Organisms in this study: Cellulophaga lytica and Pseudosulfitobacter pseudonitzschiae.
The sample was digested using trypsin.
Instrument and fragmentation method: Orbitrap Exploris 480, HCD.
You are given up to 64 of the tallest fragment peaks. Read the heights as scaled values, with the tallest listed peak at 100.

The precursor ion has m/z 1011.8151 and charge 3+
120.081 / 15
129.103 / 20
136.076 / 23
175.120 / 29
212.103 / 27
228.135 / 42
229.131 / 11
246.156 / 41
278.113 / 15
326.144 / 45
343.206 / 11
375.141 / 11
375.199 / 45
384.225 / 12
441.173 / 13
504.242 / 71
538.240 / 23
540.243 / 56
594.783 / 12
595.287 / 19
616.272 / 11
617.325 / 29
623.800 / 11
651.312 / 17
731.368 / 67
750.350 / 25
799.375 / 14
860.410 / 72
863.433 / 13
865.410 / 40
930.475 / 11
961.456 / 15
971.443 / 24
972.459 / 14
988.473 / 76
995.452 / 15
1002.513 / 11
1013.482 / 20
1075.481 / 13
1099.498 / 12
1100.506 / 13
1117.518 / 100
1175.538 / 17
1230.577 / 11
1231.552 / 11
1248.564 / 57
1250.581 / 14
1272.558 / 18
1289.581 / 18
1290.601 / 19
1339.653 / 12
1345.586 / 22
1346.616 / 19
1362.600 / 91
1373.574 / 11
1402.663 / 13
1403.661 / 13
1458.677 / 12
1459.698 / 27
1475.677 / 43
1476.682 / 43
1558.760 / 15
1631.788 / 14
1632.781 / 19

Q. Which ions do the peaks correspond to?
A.
120.081  imm. F
136.076  imm. Y
175.120  y1+
212.103  internal PN
228.135  internal NI
229.131  y2-NH3+
246.156  y2+
278.113  internal YN
375.199  y3+
384.225  internal NIGV
441.173  internal DPNN
504.242  y4+
540.243  b5+
616.272  y10-NH3++
617.325  y5+
651.312  internal PNNPDL
731.368  y6+
750.350  internal PDLFYN
860.410  y7+
865.410  b8+
971.443  y8-NH3+
988.473  y8+
995.452  b9-NH3+
1099.498  y9-H2O+
1100.506  y9-NH3+
1117.518  y9+
1175.538  b10+
1248.564  y10+
1272.558  b11-NH3+
1289.581  b11+
1345.586  y11-NH3+
1362.600  y11+
1402.663  b12+
1403.661  b12+ 13C
1458.677  y12-NH3+
1459.698  b13+
1475.677  y12+
1476.682  y12+ 13C
1558.760  b14+
1631.788  y14+
1632.781  y14+ 13C

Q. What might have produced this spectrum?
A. VDPNNPDLFYNIGVINMEQENIEEAR
Certainty: 0.99

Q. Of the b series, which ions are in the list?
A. b5, b8, b10, b11, b12, b13 and b14.